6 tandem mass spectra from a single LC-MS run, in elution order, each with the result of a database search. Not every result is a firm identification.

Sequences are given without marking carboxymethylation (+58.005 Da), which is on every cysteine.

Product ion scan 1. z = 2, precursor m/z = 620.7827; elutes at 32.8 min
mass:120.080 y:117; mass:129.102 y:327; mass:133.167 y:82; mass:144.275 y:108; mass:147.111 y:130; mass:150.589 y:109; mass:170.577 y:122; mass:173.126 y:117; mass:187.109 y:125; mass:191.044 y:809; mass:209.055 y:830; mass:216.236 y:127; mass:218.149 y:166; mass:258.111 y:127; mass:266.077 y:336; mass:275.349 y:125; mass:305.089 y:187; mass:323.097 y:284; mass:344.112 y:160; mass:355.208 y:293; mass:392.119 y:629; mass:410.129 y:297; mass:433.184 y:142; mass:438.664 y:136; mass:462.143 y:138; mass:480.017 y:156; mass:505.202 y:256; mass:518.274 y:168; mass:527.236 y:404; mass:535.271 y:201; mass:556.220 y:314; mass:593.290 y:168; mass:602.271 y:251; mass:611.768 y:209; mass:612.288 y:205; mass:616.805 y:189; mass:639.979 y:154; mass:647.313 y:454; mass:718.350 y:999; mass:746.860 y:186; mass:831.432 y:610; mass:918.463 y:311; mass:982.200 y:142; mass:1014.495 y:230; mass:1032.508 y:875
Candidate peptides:
1. EGGGSLAEYHAK + a sodium ion in place of a proton (+21.982 Da) (site open) [very likely]
Neutral mass: 1239.551 Da
Ion assignments: 129.102 = y1-H2O, 147.111 = y1, 191.044 = b2-H2O, 209.055 = b2, 218.149 = y2, 266.077 = b3, 305.089 = b4-H2O, 323.097 = b4, 355.208 = y3, 392.119 = b5-H2O, 410.129 = b5, 505.202 = b6-H2O, 518.274 = y4, 611.768 = precursor-H2O++, 647.313 = y5, 718.350 = y6, 831.432 = y7, 918.463 = y8, 1014.495 = y10-H2O, 1032.508 = y10

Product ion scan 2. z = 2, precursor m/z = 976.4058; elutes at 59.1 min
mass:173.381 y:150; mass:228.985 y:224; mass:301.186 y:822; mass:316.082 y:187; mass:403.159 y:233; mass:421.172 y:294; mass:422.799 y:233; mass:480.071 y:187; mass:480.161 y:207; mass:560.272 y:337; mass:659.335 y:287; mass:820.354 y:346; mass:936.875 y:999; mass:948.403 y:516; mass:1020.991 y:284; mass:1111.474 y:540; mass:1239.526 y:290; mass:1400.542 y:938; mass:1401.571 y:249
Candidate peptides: none found
Neutral mass: 1950.797 Da

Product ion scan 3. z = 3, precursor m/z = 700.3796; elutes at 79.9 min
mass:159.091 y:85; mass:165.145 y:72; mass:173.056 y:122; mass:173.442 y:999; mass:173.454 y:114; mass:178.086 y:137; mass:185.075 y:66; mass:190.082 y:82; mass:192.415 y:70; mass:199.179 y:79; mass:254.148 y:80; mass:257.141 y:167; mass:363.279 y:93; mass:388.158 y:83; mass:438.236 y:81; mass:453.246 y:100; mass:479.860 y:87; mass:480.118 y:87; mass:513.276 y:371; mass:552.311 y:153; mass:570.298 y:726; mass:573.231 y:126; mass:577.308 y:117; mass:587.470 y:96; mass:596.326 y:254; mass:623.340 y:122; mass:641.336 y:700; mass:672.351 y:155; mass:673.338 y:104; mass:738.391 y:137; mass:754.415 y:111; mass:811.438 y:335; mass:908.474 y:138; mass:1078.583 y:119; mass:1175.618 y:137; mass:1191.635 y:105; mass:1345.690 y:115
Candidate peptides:
1. GLPGVAGAVGEP[Oxidation]GPLGIAGPP[Oxidation]GAR [long shot]
Neutral mass: 2098.117 Da
Ion assignments: 254.148 = int(PGV), 257.141 = y5++, 453.246 = int(PGVAGA), 513.276 = y5, 552.311 = b7, 570.298 = y6, 596.326 = y13++, 623.340 = b8, 641.336 = y7, 754.415 = y8, 811.438 = y9, 908.474 = b11, 1078.583 = y12, 1175.618 = b14, 1191.635 = y13, 1345.690 = b16

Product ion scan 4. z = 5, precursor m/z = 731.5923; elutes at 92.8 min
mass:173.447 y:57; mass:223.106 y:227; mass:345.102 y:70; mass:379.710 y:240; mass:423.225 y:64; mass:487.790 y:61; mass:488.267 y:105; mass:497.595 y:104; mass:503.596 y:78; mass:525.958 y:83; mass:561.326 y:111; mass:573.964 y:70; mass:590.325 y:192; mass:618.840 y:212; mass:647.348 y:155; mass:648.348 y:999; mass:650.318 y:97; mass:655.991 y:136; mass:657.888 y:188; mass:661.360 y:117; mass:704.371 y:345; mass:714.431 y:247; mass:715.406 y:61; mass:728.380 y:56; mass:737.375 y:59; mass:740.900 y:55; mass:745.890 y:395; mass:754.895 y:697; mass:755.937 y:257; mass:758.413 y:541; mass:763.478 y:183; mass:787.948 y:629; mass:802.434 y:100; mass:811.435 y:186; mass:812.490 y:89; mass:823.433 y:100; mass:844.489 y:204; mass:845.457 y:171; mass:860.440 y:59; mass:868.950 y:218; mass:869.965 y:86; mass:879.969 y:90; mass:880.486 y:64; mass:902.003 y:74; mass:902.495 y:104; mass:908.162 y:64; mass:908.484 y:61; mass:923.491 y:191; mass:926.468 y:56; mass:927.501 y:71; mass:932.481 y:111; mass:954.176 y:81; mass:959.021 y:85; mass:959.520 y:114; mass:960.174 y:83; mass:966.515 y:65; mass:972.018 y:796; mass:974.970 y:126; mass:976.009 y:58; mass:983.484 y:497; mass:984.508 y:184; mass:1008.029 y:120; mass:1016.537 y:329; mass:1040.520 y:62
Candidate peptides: unassigned
Neutral mass: 3652.925 Da

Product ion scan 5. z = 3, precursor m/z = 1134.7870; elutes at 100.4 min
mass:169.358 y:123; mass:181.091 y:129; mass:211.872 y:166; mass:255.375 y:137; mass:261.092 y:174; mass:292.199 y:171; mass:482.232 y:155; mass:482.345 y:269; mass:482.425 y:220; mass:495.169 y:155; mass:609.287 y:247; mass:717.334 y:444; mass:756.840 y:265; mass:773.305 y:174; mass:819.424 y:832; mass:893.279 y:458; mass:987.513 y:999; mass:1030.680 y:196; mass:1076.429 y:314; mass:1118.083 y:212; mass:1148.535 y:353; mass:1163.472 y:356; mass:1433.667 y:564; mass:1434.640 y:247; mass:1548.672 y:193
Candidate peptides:
1. VCELDENNTPMCVCQDPTSCPAPIGEFEK selected as M+1 [very likely]
Elemental formula: C139H213N33O56S5
Calculated mass: 3400.3437 Da
Neutral mass: 3401.339 Da (M+1 peak)
Ion assignments: 261.092 = b2, 609.287 = y5, 717.334 = y13++, 819.424 = y7, 987.513 = y9, 1076.429 = b9, 1148.535 = y10, 1163.472 = y20++, 1433.667 = y13, 1548.672 = y14

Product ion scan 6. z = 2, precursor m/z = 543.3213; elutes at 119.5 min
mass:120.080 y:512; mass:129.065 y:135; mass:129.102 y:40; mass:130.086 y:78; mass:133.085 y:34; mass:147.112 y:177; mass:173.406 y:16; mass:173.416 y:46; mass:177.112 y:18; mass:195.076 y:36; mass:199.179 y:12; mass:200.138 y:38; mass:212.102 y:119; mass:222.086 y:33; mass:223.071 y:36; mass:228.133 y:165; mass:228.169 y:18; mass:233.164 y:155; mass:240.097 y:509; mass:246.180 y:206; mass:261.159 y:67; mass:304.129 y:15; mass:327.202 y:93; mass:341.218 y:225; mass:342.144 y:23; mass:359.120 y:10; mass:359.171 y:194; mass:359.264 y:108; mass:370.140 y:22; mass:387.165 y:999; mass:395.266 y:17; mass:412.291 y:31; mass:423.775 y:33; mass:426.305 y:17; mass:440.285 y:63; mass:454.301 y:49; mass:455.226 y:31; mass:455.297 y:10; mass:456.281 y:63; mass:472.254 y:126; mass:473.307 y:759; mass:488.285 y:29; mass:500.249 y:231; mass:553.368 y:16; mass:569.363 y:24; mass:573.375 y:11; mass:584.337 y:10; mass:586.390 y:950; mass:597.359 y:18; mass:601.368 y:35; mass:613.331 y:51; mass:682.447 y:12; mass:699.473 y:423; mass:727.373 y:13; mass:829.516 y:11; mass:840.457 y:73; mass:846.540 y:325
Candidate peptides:
1. QE[Dehydrated]FLINLVK [very likely]
Elemental formula: C52H84N12O13
Calculated mass: 1084.6281 Da
Neutral mass: 1084.628 Da
Ion assignments: 120.080 = imm. F, 129.102 = y1-H2O, 130.086 = y1-NH3, 147.112 = y1, 200.138 = int(IN-CO), 212.102 = a2, 222.086 = b2-H2O, 223.071 = b2-NH3, 228.133 = int(IN), 228.169 = y2-H2O, 233.164 = int(FL-CO), 240.097 = b2, 246.180 = y2, 261.159 = int(FL), 327.202 = int(NLV), 341.218 = int(LIN), 359.171 = a3, 359.264 = y3, 370.140 = b3-NH3, 387.165 = b3, 423.775 = y7++, 440.285 = int(INLV), 454.301 = int(LINL), 455.297 = y4-H2O, 456.281 = y4-NH3, 472.254 = a4, 473.307 = y4, 488.285 = int(FLIN), 500.249 = b4, 569.363 = y5-NH3, 586.390 = y5, 613.331 = b5, 682.447 = y6-NH3, 699.473 = y6, 727.373 = b6, 829.516 = y7-NH3, 840.457 = b7, 846.540 = y7

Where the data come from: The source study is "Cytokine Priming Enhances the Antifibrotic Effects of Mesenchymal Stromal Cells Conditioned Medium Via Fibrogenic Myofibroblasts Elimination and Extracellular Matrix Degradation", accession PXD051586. Organism(s): Homo sapiens. Conditions of this sample: strain: adipose-derived mesenchymal stromal cells; material: conditioned medium; treatment: none (resting); extract: proteins retained on 3 kDa filter. Proteins were cut into peptides with trypsin. Acquisition instrument: Orbitrap Fusion.